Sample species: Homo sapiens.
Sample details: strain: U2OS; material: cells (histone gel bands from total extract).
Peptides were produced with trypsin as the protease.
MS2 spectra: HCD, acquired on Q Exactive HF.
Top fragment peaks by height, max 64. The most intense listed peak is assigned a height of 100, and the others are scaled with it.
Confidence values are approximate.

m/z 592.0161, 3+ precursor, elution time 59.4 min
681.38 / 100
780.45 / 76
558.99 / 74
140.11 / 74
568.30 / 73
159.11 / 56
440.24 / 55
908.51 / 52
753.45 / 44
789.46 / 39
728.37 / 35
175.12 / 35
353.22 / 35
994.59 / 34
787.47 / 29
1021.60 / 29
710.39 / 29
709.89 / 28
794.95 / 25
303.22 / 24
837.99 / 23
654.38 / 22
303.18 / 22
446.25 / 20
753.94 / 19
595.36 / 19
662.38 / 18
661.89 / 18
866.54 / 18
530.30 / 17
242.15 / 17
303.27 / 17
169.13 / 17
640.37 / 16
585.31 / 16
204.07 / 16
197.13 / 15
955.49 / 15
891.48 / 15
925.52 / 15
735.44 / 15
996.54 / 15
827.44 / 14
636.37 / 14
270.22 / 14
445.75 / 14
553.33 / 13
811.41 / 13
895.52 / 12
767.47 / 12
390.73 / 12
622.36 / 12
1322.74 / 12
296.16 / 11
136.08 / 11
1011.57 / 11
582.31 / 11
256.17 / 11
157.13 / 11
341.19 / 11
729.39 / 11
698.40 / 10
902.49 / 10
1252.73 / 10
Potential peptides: no reliable match